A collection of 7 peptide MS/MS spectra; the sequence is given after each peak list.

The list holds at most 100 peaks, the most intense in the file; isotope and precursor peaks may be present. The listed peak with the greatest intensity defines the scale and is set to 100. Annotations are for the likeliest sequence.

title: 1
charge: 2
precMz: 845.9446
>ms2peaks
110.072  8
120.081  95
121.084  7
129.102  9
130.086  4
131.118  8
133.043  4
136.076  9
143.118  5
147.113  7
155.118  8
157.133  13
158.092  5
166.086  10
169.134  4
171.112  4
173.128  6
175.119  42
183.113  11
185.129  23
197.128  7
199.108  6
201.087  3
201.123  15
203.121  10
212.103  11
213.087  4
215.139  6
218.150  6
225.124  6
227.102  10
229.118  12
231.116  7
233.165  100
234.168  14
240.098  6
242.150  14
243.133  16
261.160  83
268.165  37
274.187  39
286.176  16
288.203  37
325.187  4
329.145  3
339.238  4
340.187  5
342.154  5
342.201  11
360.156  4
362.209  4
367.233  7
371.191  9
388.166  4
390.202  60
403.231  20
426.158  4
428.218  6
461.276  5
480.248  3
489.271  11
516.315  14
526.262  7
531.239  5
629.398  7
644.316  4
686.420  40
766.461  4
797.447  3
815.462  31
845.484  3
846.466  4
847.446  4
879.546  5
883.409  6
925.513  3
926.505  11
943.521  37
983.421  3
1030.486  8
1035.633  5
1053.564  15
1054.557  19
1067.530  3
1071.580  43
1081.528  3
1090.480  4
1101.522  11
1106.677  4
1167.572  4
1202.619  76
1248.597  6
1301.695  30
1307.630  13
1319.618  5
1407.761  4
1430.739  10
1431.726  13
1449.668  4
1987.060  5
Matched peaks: y1 at 175.119, y2 at 274.187, y3 at 403.231, y4 at 516.315, y5 at 629.398, y6 at 686.420, y7 at 815.462, y8 at 943.521, y9 at 1071.580, y10 at 1202.619, y11 at 1301.695, y12 at 1430.739, b2 at 261.160, b3 at 390.202, b4 at 489.271, y1-NH3 at 158.092, y7-H2O at 797.447, y8-H2O at 925.513, y9-H2O at 1053.564, y9-NH3 at 1054.557, a2 at 233.165, a3 at 362.209, a4 at 461.276, internal GL-CO at 143.118, internal GL at 171.112, internal EV-CO at 201.123, internal VM-CO at 203.121, internal LE-CO at 215.139, internal LE-H2O at 225.124, internal EV at 229.118, internal VM at 231.116, internal LE at 243.133, internal LEV at 342.201, internal MQQ at 388.166, F immonium at 120.081, F immonium isotope at 121.084, a2 isotope at 234.168
Hits:
1) FLEVMQQEGLLEVR | 0.99

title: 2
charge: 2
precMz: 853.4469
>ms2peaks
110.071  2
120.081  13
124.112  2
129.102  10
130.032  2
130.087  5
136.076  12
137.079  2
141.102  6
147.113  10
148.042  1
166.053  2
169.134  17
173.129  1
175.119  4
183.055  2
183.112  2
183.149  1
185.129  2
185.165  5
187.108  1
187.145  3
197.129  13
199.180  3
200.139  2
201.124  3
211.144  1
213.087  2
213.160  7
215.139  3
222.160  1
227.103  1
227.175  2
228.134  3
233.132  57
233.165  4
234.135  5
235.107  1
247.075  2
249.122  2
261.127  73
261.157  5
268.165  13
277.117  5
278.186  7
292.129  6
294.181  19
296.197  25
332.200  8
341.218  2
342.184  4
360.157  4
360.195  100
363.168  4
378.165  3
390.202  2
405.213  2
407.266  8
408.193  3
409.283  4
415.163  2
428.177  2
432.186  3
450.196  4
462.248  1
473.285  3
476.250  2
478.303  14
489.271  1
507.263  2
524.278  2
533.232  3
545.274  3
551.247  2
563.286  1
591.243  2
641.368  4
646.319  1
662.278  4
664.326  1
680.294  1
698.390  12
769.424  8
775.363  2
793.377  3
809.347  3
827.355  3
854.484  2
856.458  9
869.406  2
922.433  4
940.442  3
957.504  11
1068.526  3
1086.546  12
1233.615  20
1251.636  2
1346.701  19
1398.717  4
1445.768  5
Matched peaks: y1 at 147.113, y2 at 294.181, y3 at 407.266, y4 at 478.303, y5 at 641.368, y6 at 698.390, y7 at 769.424, y8 at 856.458, y9 at 957.504, y10 at 1086.546, y11 at 1233.615, y12 at 1346.701, y13 at 1445.768, b2 at 261.127, b3 at 360.195, y1-H2O at 129.102, y1-NH3 at 130.087, b2-CH4SO at 197.129, b3-CH4SO at 296.197, b3-H2O at 342.184, b4-CH4SO at 409.283, a2 at 233.132, a3 at 332.200, internal AI at 185.129, internal LV-CO at 185.165, internal LV at 213.160, internal LF-CO at 233.165, internal YA at 235.107, internal FE-CO at 249.122, internal LF at 261.157, internal FE at 277.117, internal AGY at 292.129, internal FET-H2O at 360.157, internal AGYA at 363.168, internal FET at 378.165, internal LFE at 390.202, internal GYAI at 405.213, internal VLFE at 489.271, F immonium at 120.081, Y immonium at 136.076, Y immonium isotope at 137.079, a2 isotope at 234.135
Hits:
1) M[Oxidation]LVLFETSAGYAIFK | 0.99

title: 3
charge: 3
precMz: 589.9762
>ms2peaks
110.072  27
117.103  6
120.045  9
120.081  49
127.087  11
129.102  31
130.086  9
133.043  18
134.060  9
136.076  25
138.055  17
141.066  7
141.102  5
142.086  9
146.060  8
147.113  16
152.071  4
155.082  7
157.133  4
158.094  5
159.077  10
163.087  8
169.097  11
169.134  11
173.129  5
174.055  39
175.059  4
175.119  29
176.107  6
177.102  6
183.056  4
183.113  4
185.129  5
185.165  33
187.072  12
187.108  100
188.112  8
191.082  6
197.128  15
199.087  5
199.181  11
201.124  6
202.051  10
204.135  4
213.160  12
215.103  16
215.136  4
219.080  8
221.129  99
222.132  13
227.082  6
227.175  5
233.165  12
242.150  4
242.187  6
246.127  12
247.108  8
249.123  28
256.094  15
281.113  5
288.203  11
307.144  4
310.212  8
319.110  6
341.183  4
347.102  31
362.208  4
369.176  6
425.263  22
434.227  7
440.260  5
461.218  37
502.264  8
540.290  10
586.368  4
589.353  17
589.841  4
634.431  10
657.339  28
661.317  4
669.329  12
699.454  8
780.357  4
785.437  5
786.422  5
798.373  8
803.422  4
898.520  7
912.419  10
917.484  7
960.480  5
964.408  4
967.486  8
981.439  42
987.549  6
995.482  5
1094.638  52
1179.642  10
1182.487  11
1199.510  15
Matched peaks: y1 at 147.113, y2 at 307.144, y4 at 461.218, y6 at 657.339, y7 at 785.437, y8 at 898.520, y10 at 1094.638, b2 at 215.103, y1-H2O at 129.102, y1-NH3 at 130.086, a2 at 187.108, internal IPV at 310.212, internal GEC[Carbamidomethyl] at 347.102, internal PVLKPV at 634.431, C(cam) immonium at 133.043, a2 isotope at 188.112
Hits:
1) DVGEC[Carbamidomethyl]IPVLKPVPGC[Carbamidomethyl]K | 0.99

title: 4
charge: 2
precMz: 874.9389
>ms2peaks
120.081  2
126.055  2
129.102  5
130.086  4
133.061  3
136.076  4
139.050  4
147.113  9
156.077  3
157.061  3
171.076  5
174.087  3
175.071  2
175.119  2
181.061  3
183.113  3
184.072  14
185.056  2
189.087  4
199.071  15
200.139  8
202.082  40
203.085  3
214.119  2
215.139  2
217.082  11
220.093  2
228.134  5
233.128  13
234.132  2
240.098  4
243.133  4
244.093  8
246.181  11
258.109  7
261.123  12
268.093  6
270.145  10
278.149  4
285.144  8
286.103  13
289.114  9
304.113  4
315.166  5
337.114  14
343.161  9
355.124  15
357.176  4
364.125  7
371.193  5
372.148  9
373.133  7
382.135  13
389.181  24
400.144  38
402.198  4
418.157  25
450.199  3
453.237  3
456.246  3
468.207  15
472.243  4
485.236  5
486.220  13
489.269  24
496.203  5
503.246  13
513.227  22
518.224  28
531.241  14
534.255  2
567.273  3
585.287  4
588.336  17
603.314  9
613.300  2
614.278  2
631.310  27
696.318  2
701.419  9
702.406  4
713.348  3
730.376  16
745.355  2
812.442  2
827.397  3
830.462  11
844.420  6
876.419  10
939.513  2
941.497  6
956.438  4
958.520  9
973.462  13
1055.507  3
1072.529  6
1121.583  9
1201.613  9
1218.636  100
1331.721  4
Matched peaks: y1 at 147.113, y2 at 246.181, y4 at 489.269, y5 at 588.336, y6 at 701.419, y7 at 830.462, y8 at 958.520, y9 at 1121.583, y10 at 1218.636, y11 at 1331.721, b2 at 217.082, b3 at 304.113, b4 at 418.157, b5 at 531.241, y1-H2O at 129.102, y1-NH3 at 130.086, y4-NH3 at 472.243, y8-NH3 at 941.497, y10-NH3 at 1201.613, b2-H2O at 199.071, b3-H2O at 286.103, b4-H2O at 400.144, b5-H2O at 513.227, a2 at 189.087, a5 at 503.246, internal SS-H2O at 157.061, internal SN-CO at 174.087, internal SS at 175.071, internal SN-H2O at 184.072, internal NI-CO at 200.139, internal SN at 202.082, internal VN at 214.119, internal EL-CO at 215.139, internal NI at 228.134, internal PY-CO at 233.128, internal QE-H2O at 240.098, internal EL at 243.133, internal NE at 244.093, internal QE at 258.109, internal PY at 261.123, internal SSN at 289.114, internal SNI at 315.166, internal VNE at 343.161, internal QEL at 371.193, internal PYQ at 389.181, internal SSNI at 402.198, internal ELVN at 456.246, internal PYQE at 518.224, internal YQEL at 534.255, internal PYQEL at 631.310, internal PYQELV at 730.376, Y immonium at 136.076, internal SN isotope at 203.085, internal PY-CO isotope at 234.132
Hits:
1) ESSNIPYQELVNEVK | 0.99

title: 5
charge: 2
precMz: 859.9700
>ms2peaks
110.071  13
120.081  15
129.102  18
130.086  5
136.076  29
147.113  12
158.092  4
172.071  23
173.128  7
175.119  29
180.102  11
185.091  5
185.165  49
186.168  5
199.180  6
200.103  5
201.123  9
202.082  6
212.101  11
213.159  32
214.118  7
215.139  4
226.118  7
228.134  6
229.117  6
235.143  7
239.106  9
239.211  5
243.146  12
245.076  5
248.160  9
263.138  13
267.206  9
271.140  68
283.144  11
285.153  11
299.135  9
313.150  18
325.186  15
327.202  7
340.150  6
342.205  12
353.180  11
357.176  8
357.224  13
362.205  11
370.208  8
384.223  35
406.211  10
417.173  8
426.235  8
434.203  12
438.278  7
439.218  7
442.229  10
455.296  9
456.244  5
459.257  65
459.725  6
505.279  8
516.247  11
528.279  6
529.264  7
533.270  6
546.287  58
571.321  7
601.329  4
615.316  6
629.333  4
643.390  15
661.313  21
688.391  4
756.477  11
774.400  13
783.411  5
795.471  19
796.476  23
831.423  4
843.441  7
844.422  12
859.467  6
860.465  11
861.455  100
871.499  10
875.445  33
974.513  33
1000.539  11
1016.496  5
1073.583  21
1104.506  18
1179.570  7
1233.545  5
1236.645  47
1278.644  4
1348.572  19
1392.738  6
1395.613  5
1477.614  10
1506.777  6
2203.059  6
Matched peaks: y1 at 147.113, y2 at 248.160, y3 at 362.205, y4 at 459.257, y5 at 546.287, y6 at 661.313, y7 at 774.400, y8 at 875.445, y9 at 974.513, y10 at 1073.583, y11 at 1236.645, y13 at 1392.738, y14 at 1506.777, b2 at 213.159, b3 at 327.202, b4 at 384.223, y1-H2O at 129.102, y1-NH3 at 130.086, y4-NH3 at 442.229, y5-H2O at 528.279, y5-NH3 at 529.264, b6-NH3 at 629.333, a2 at 185.165, internal NG at 172.071, internal VT-CO at 173.128, internal SP at 185.091, internal VT at 201.123, internal PN at 212.101, internal VN at 214.118, internal TL at 215.139, internal LD at 229.117, internal VY-CO at 235.143, internal VY at 263.138, internal VNG at 271.140, internal SPN at 299.135, internal PNT at 313.150, internal VNGV at 370.208, internal NGVY at 434.203, Y immonium at 136.076, a2 isotope at 186.168
Hits:
1) IVNGVYVVTLDSPNTK | 0.99

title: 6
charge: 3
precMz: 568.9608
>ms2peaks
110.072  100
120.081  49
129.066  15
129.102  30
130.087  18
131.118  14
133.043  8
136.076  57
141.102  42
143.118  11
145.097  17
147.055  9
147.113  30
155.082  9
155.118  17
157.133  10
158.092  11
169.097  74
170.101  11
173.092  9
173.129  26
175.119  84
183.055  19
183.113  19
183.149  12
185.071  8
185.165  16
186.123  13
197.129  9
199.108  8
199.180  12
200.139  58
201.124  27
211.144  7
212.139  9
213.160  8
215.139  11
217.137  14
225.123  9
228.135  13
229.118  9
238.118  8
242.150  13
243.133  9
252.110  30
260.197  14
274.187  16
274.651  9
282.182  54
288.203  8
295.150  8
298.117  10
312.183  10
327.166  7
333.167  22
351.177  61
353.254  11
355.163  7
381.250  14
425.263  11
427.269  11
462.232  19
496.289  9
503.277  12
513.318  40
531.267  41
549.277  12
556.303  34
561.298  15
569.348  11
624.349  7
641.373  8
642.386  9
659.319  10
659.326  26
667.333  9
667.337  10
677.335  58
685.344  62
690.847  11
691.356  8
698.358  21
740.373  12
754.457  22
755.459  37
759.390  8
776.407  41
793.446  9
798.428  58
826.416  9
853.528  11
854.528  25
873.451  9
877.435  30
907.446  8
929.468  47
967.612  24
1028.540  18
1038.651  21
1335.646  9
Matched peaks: y1 at 175.119, y3 at 425.263, y4 at 556.303, y5 at 685.344, y6 at 798.428, y7 at 929.468, y8 at 1028.540, b2 at 252.110, b3 at 351.177, b5 at 549.277, b6 at 677.335, b7 at 776.407, b8 at 907.446, y1-NH3 at 158.092, y2-NH3 at 295.150, y5-H2O at 667.333, b3-H2O at 333.167, b5-H2O at 531.267, b6-H2O at 659.326, internal PTQ at 327.166, H immonium at 110.072
Hits:
1) HNVPTQVMIEMLHR | 0.99

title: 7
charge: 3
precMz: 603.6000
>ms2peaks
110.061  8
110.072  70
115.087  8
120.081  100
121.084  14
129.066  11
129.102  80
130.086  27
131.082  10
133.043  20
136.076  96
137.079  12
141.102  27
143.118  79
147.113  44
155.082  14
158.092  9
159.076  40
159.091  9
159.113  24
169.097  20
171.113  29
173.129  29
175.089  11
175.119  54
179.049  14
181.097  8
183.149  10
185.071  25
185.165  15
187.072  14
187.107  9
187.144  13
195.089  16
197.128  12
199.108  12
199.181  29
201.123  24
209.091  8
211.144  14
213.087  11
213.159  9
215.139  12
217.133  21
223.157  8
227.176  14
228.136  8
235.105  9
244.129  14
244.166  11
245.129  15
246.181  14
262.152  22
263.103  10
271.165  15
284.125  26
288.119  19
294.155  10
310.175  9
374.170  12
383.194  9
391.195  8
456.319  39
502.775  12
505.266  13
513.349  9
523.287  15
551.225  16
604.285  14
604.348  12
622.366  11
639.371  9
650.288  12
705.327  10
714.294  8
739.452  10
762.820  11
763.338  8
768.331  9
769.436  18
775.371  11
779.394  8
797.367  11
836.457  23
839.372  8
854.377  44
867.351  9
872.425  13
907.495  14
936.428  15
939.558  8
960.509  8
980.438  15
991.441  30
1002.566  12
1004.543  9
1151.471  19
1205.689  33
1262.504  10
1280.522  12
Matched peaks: y1 at 175.119, y2 at 262.152, y3 at 391.195, y4 at 551.225, y5 at 650.288, y6 at 797.367, y7 at 854.377, y8 at 991.441, y9 at 1151.471, y10 at 1280.522, y11 2+ at 714.294, y12 2+ at 762.820, b2 at 171.113, y1-NH3 at 158.092, y2-NH3 at 245.129, y3-NH3 at 374.170, y10-H2O at 1262.504, a2 at 143.118, H immonium at 110.072, F immonium at 120.081, C(cam) immonium at 133.043, F immonium isotope at 121.084
Hits:
1) GLNPFEC[Carbamidomethyl]HGFVC[Carbamidomethyl]ESR | 0.99

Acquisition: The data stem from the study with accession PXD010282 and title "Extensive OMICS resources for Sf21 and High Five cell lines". The study's record names Spodoptera frugiperda and Trichoplusia ni. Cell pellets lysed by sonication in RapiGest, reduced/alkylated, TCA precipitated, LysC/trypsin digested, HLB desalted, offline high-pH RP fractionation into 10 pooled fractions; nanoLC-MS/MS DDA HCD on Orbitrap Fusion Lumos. The protease used was trypsin. Multiply charged fragments may be listed at their singly charged m/z, since the data were charge-deconvoluted.